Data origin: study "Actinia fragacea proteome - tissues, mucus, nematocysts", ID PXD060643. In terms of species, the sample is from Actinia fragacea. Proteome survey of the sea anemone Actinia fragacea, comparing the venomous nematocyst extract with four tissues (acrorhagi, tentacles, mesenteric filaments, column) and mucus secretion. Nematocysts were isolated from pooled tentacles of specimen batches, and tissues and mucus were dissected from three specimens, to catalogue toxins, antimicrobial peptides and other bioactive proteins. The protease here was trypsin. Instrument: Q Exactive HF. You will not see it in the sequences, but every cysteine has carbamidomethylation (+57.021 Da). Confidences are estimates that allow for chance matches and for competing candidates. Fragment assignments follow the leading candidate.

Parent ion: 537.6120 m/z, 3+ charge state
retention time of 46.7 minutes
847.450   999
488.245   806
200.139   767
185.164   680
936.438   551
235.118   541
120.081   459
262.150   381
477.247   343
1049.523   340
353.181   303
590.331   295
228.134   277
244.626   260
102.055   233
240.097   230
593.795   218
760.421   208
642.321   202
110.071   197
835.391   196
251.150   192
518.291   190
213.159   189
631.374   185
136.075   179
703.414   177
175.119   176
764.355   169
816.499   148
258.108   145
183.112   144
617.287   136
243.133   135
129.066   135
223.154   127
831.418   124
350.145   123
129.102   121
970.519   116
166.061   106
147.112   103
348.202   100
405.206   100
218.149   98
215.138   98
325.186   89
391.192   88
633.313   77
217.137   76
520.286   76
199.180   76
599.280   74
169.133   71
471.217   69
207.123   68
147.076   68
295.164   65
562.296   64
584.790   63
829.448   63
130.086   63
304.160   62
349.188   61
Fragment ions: E immonium 102.06; H immonium 110.07; F immonium 120.08; y1 175.12; a2 185.16; internal-PH-CO 207.12; b2 213.16; internal-LT 215.14; internal-HL-CO 223.15; internal-PH 235.12; y4(2+) 244.63; internal-HL 251.15; y2 262.15; internal-PHL 348.20; internal-DPH 350.15; y3 391.19; y4-NH3 471.22; y4 488.25; internal-PHLTA 520.29; b5 562.30; y10-H2O(2+) 584.79; y10(2+) 593.80; y5-H2O 599.28; y5 617.29; y11-H2O(2+) 633.31; y11(2+) 642.32; y6 764.36; b8-H2O 829.45; y7 835.39; y8 936.44; y9 1049.52
Top candidate: LVDPHLTAFEPESR (prob. 0.99)
Modified residues: none
Molecular formula: C72H111N19O23
Share of listed intensity explained: 53%
Bond coverage: 12 of 13
Source protein: calcium/calmodulin-dependent protein kinase (LOC116292797, A0A6P8HM00)
Protein positions: 371-384
Further peaks fit a co-eluting peptide: EQLLIGAMAK [z=2] - y1 147.11; y2 218.15; b2 258.11; y3 349.19; y5 477.25; y6 590.33; y7 703.41; y8 816.50